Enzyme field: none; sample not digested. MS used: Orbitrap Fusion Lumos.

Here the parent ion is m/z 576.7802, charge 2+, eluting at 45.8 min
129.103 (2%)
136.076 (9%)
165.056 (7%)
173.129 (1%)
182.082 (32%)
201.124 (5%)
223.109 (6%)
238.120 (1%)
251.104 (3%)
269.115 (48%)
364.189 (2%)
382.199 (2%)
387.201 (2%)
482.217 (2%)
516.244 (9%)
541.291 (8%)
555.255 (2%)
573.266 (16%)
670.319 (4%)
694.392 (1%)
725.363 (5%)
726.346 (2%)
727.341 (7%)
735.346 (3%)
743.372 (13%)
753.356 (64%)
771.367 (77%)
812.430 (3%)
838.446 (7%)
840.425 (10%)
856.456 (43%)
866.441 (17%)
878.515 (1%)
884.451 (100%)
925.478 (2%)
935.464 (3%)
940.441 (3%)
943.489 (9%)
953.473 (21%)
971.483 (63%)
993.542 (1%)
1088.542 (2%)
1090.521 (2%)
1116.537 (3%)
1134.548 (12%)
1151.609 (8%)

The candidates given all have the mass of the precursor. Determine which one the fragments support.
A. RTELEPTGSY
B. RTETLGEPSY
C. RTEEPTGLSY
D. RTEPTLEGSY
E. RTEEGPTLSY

Choice E, RTEEGPTLSY. b and y ions matched in the spectrum: 5 for A, 5 for B, 8 for C, 5 for D and 10 for E.

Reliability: secure, 99%
Peak assignments:
136.076 Y immonium
173.129 internal LS-CO
182.082 y1
201.124 internal LS
251.104 y2-H2O
269.115 y2
364.189 y3-H2O
382.199 y3
387.201 b3
516.244 b4
555.255 b5-H2O
573.266 b5
670.319 b6
743.372 a7
753.356 b7-H2O
771.367 b7
856.456 a8
866.441 b8-H2O
884.451 b8
943.489 a9
953.473 b9-H2O
971.483 b9